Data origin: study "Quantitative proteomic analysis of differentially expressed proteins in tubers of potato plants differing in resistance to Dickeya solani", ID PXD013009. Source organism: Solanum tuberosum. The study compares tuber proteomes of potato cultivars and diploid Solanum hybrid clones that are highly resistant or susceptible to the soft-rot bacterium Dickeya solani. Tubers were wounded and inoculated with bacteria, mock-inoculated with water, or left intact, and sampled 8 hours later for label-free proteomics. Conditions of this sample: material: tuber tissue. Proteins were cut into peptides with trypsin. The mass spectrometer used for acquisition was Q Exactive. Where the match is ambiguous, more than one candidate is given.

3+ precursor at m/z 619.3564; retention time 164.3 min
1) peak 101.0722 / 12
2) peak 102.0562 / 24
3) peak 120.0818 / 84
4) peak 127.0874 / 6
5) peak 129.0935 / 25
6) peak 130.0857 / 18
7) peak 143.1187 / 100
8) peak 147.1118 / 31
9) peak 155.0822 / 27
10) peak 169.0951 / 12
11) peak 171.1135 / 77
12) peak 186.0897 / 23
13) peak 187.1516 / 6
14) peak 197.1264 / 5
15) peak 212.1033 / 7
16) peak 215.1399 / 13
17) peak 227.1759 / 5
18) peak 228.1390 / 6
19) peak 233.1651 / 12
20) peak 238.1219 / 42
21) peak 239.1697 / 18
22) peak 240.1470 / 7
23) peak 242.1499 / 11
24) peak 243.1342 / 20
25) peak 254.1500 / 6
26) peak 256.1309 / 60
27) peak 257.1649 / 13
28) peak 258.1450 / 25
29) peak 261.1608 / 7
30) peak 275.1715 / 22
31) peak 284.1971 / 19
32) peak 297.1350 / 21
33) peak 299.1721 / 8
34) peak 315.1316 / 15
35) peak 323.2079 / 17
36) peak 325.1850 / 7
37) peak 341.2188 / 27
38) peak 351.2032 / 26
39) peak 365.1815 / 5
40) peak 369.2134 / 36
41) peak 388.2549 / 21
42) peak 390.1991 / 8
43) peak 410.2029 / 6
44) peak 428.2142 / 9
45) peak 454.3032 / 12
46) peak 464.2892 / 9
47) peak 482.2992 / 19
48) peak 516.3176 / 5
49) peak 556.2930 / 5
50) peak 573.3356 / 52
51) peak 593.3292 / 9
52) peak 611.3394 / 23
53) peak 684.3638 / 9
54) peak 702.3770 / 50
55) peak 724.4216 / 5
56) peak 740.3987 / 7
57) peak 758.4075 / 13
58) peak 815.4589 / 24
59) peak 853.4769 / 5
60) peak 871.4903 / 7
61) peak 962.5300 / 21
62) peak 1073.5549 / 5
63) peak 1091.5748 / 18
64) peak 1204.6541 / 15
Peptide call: GIIPGTILEFLEGQLQK [0.98]
Modified residues: none | Chemical formula: C86H142N20O25 | Calculated mass: 1855.0455 Da | Mass error: +1.0 ppm | Explained intensity: 73% | Neutral mass: 1855.047 Da | Order not shown by the fragments: G1-I2, P4-I7
Fragment annotation: imm(Q) (101.0722) | imm(E) (102.0562) | imm(F) (120.0818) | PG-CO internal (127.0874) | y1-NH3 (130.0857) | a2 (143.1187) | y1 (147.1118) | PG internal (155.0822) | b2 (171.1135) | TI-H2O internal (197.1264) | TI internal (215.1399) | II internal (227.1759) | FL-CO internal (233.1651) | QL internal (242.1499) | LE internal (243.1342) | PGT internal (256.1309) | y2-NH3 (258.1450) | FL internal (261.1608) | y2 (275.1715) | b3 (284.1971) | GQL internal (299.1721) | EGQ internal (315.1316) | IPGT internal (369.2134) | y3 (388.2549) | LEF internal (390.1991) | LEGQ internal (428.2142) | PGTIL internal (482.2992) | y4 (516.3176) | y5 (573.3356) | PGTILE internal (611.3394) | y6-H2O (684.3638) | y6 (702.3770) | y7 (815.4589) | y8 (962.5300) | y9-H2O (1073.5549) | y9 (1091.5748) | y10 (1204.6541)